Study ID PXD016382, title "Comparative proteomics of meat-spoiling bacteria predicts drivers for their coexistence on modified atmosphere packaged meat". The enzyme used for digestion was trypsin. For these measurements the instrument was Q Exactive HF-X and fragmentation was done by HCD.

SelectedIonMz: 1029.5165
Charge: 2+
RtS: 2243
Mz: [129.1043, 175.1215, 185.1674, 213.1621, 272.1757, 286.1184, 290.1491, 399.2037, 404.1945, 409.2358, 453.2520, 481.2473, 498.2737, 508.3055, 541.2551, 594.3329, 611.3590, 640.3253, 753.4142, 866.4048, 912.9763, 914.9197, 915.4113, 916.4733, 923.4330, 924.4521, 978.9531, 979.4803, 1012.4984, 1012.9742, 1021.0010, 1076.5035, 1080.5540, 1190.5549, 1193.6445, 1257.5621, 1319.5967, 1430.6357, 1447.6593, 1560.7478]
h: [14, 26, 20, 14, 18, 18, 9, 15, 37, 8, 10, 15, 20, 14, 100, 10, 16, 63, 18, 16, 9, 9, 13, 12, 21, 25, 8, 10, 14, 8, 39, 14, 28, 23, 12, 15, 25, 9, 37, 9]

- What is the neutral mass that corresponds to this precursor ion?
  The m/z less the proton mass (1.00728), all multiplied by 2, is 2057.018 Da.

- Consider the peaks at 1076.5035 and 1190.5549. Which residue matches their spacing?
  Observed 114.0514, residue mass 114.0429, matched to asparagine (N).

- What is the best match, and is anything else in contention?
  IVNGNIQENC(+57.02)YIVHNDR
Confidence in the match: highly likely, 90%
Alternatives: none

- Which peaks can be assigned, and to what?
  175.1215 is y1 | 185.1674 is a2 | 213.1621 is b2 | 286.1184 is NGN internal | 290.1491 is y2 | 399.2037 is NGNI internal | 404.1945 is y3 | 481.2473 is b5-NH3 | 498.2737 is b5 | 541.2551 is y4 | 594.3329 is b6-NH3 | 611.3590 is b6 | 640.3253 is y5 | 753.4142 is y6 | 866.4048 is y14²⁺ | 914.9197 is y15-NH3²⁺ | 916.4733 is y7 | 923.4330 is y15²⁺ | 1021.0010 is precursor-NH3²⁺ | 1076.5035 is y8 | 1190.5549 is y9 | 1319.5967 is y10 | 1430.6357 is y11-NH3 | 1447.6593 is y11 | 1560.7478 is y12

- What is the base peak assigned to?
  Identity of m/z 541.2551: y4 - the last 4 residues (HNDR), charge 1+.

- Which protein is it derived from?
  MBL fold metallo-hydrolase (yqgX, A0A1D2KCQ7, Brochothrix thermosphacta), residues 7 to 23.